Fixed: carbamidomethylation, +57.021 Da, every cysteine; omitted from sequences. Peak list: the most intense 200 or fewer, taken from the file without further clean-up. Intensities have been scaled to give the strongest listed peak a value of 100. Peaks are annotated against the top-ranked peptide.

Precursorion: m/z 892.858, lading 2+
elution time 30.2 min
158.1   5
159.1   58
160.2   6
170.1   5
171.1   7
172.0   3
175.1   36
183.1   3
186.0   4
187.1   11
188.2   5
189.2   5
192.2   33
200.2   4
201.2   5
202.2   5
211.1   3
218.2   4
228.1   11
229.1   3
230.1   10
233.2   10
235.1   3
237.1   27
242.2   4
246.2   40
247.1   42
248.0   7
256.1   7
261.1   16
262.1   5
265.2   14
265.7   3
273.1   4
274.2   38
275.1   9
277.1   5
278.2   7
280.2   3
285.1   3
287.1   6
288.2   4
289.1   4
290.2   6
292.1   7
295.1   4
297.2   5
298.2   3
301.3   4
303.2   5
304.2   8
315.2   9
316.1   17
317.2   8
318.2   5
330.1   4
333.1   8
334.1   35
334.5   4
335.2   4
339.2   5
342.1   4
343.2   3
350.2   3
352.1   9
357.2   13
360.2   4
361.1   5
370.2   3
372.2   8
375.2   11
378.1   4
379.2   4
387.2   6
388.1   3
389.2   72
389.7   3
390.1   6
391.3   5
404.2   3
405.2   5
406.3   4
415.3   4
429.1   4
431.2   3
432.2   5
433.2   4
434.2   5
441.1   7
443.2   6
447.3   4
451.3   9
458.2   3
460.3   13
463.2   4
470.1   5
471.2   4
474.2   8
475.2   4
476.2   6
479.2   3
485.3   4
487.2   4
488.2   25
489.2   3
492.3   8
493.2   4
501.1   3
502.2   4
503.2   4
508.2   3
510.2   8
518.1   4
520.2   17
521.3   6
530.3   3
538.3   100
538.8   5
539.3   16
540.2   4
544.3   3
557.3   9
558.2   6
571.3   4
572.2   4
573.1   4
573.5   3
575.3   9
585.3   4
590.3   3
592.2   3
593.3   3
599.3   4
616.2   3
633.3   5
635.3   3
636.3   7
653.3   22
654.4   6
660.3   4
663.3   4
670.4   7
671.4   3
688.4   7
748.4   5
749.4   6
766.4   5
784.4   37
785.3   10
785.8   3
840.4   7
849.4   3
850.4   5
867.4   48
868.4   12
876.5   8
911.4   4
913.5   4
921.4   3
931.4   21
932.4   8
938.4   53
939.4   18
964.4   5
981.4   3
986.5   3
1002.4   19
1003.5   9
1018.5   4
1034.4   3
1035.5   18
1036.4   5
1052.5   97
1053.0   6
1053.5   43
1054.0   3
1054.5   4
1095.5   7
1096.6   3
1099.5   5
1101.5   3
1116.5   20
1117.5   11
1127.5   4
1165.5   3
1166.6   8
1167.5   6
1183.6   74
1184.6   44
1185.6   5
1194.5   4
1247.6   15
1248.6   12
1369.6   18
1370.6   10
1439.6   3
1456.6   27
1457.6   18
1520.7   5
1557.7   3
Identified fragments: 175.1 (y1 +R) | 304.2 (y2 +E) | 451.3 (y3 +F) | 653.3 (y5 +DS) | 784.4 (y6 +M) | 931.4 (y7 +M[+15.9949]) | 1002.4 (y8 +A) | 1116.5 (y9 +N) | 1247.6 (y10 +M) | 1520.7 (y12 +SW) | 265.2 (b2 +YT) | 352.1 (b3 +S) | 158.1 (y1-NH3) | 434.2 (y3-NH3) | 635.3 (y5-H2O) | 636.3 (y5-NH3) | 1099.5 (y9-NH3) | 247.1 (b2-H2O) | 334.1 (b3-H2O) | 237.1 (a2) | 510.2 (a4) | 520.2 (b4-H2O or y4-H2O) | 538.3 (y4 or b4) | 159.1 (imm(W)) | 654.4 (y5 M+1) | 785.3 (y6 M+1) | 932.4 (y7 M+1) | 1003.5 (y8 M+1) | 1117.5 (y9 M+1) | 1248.6 (y10 M+1)
Top candidate: YTSWMNAM[+15.9949]MDSFER
Estimated probability: 95%
Close rivals: none found
PTMs: oxidation on M8 | Bonds covered: 11 of 13 | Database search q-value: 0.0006 | Neutral mass: 1783.701 Da | Residues whose order the peaks leave open: Y1-T2, D10-S11

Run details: The sample material stems from Chlamydomonas reinhardtii. Experimental condition: material: cells; genotype: expressing Venus-3xFLAG-tagged chloroplast protein; treatment: anti-FLAG affinity purification; medium: TP medium, air bubbling, 150 umol photons m-2 s-1 light; extract: FLAG pull-down eluate, in-gel tryptic digest. Protein cleavage by trypsin. Mass spectrometer: Orbitrap Fusion Lumos. Expect fragment mass errors of up to 0.5 m/z.